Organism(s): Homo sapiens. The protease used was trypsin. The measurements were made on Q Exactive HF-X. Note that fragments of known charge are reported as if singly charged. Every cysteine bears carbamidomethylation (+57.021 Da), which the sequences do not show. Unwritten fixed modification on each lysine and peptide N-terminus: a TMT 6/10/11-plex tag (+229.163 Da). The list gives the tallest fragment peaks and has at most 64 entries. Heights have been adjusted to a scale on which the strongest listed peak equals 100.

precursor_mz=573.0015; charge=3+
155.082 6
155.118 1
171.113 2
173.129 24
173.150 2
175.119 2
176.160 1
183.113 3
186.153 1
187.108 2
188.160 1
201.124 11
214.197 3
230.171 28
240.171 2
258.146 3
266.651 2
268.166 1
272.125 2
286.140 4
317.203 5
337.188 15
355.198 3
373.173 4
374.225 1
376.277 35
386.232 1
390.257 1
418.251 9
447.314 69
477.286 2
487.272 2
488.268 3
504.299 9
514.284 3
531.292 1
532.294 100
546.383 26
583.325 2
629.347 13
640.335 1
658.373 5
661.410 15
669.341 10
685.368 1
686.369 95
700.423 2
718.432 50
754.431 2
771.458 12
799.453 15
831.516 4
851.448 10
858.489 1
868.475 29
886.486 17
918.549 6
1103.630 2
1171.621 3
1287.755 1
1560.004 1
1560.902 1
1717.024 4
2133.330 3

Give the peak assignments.
y1 = 376.277; y2 = 447.314; y3 = 546.383; y4 = 661.410; y5 = 718.432; y6 = 831.516; y7 = 918.549; b1 = 317.203; b2 = 418.251; b3 = 532.294; b4 = 629.347; b5 = 686.369; b6 = 799.453; b7 = 886.486; b10 = 1171.621; y5-H2O = 700.423; b3-H2O = 514.284; b5-NH3 = 669.341; b7-H2O = 868.475; a2 = 390.257; a3 = 504.299; a5 = 658.373; a6 = 771.458; a7 = 858.489; internal PG = 155.082; internal GI = 171.113; internal IS-CO = 173.129; internal IS-H2O = 183.113; internal IS = 201.124; internal GIS = 258.146; internal PGI = 268.166; internal GDV = 272.125; internal IGD = 286.140; internal PGIS = 355.198; internal SIGD = 373.173; intact tag = 230.171

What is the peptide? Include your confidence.
STNPGISIGDVAK
P(correct): 99%